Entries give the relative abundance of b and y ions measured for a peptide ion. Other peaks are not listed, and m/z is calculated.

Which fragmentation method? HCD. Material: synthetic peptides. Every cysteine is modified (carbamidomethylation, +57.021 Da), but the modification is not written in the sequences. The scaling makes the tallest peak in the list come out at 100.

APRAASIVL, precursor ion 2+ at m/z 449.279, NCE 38
132.102 40 y1
231.170 17 y2
277.656 1 b6^2+
325.198 8 b3
396.235 4 b4
467.272 6 b5
554.305 99 b6
667.389 100 b7
766.457 13 b8

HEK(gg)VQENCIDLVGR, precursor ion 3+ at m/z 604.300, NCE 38
175.119 19 y1
232.140 16 y2
267.109 17 b2
331.209 19 y3
368.690 4 b5^2+
433.212 2 b6^2+
444.293 54 y4
509.247 9 b3
559.320 100 y5
608.315 14 b4
672.404 40 y6
736.374 10 b5
832.435 31 y7
865.416 10 b6
946.477 13 y8
979.459 7 b7
1075.520 7 y9

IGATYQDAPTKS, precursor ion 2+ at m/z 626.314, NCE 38
171.113 100 b2
234.145 43 y2
242.150 24 b3
335.193 13 y3
343.198 5 b4
432.245 95 y4
455.219 2 y8^2+
503.282 38 y5
618.309 18 y6
746.368 13 y7
909.431 17 y8
1010.479 9 y9
1081.516 5 y10
1138.537 21 y11

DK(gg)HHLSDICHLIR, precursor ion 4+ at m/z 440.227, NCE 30
175.119 32 y1
201.147 2 y3^2+
269.677 40 y4^2+
288.203 59 y2
316.649 2 b4^2+
349.692 28 y5^2+
358.172 3 b2
373.191 5 b5^2+
376.206 3 y9^3+
401.287 100 y3
406.234 50 y6^2+
416.707 3 b6^2+
421.892 54 y10^3+
453.207 9 b10^3+
463.747 17 y7^2+
467.579 97 y11^3+
474.220 20 b7^2+
495.231 4 b3
507.263 88 y8^2+
530.762 5 b8^2+
538.346 93 y4
548.291 4 y12^3+
563.805 48 y9^2+
610.777 4 b9^2+
632.335 60 y10^2+
679.307 3 b10^2+
698.377 56 y5
700.864 22 y11^2+
811.461 11 y6
926.488 9 y7
947.433 4 b7
1013.520 20 y8
1126.604 8 y9

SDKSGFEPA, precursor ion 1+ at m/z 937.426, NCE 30
187.108 32 y2
316.150 5 y3
331.161 15 b3
418.193 22 b4
475.215 12 b5
622.283 34 b6
735.367 11 y7
751.326 100 b7
848.378 6 b8

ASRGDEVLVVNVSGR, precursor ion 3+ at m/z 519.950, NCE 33
158.092 3 b3^2+
175.119 9 y1
232.140 7 y2
308.638 1 b6^2+
315.178 1 b3
316.180 3 y6^2+
319.172 32 y3
358.172 5 b7^2+
414.714 10 b8^2+
418.241 30 y4
464.248 4 b9^2+
487.226 8 b5
532.284 100 y5
616.269 40 b6
620.338 1 b12^2+
631.352 92 y6
700.386 2 y13^2+
715.337 74 b7
730.421 42 y7
828.421 78 b8
843.505 8 y8
927.489 32 b9
1026.558 3 b10
1140.601 2 b11

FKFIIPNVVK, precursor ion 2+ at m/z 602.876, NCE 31
147.113 16 y1
246.181 7 y2
276.171 60 b2
345.250 2 y3
423.239 25 b3
529.342 21 y9^2+
536.323 7 b4
556.345 69 y5
649.407 7 b5
669.429 30 y6
782.513 37 y7
860.503 2 b7
929.582 100 y8
959.571 5 b8
1058.640 2 b9

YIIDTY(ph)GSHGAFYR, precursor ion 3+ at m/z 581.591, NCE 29
175.119 6 y1
277.155 24 b2
338.182 4 y2
447.714 3 y8^2+
485.251 5 y3
556.288 4 y4
569.229 12 y9^2+
613.309 15 y5
619.753 41 y10^2+
677.267 57 y11^2+
733.809 100 y12^2+
750.368 8 y6
790.351 7 y13^2+
837.400 4 y7
894.422 13 y8
1137.451 4 y9
1238.499 2 y10
1353.526 3 y11

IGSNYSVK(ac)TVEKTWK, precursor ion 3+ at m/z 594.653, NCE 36
147.113 42 y1
171.113 46 b2
258.145 18 b3
333.192 34 y2
372.188 3 b4
395.727 2 y6^2+
434.240 38 y3
531.303 39 y8^2+
562.335 40 y4
580.837 18 y9^2+
624.353 25 y10^2+
691.377 45 y5
705.885 12 y11^2+
762.906 7 y12^2+
790.446 41 y6
806.422 8 y13^2+
834.933 19 y14^2+
891.493 100 y7
1061.599 84 y8
1160.667 35 y9
1247.699 42 y10
1410.763 2 y11

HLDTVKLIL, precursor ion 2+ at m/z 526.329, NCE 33
132.102 5 y1
245.186 30 y2
251.150 57 b2
347.698 3 b6^2+
358.270 1 y3
366.177 13 b3
404.240 100 b7^2+
460.782 41 b8^2+
467.225 17 b4
486.365 7 y4
566.293 60 b5
686.481 1 y6
694.388 42 b6
801.508 7 y7
807.472 24 b7
914.592 3 y8
920.556 2 b8

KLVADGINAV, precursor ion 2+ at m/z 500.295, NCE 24
118.086 31 y1
189.123 35 y2
242.186 4 b2
303.166 15 y3
341.255 21 b3
349.216 6 b7^2+
406.237 41 b8^2+
412.292 11 b4
441.756 55 b9^2+
473.272 1 y5
527.319 13 b5
584.340 16 b6
588.299 3 y6
659.336 6 y7
697.424 53 b7
758.404 2 y8
811.467 100 b8
882.504 75 b9

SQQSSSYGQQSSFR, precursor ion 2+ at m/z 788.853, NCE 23
175.119 15 y1
216.098 100 b2
322.187 13 y2
344.156 51 b3
409.219 24 y3
431.188 32 b4
486.730 1 y8^2+
496.251 43 y4
518.221 9 b5
573.762 1 y10^2+
605.253 8 b6
617.278 1 y11^2+
624.310 34 y5
681.308 76 y12^2+
745.337 6 y13^2+
752.369 16 y6
768.316 11 b7
809.390 97 y7
825.337 3 b8
953.396 6 b9
972.453 48 y8
1059.485 50 y9
1081.454 8 b10
1146.517 49 y10
1168.487 4 b11
1233.549 69 y11
1255.519 2 b12
1361.608 35 y12
1402.587 2 b13

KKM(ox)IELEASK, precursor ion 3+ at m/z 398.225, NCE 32
129.102 100 b2^2+
147.113 55 y1
234.145 91 y2
257.197 6 b2
305.182 91 y3
404.233 11 b3
434.225 71 y4
517.317 6 b4
547.309 72 y5
646.359 14 b5
676.351 17 y6
789.435 5 y7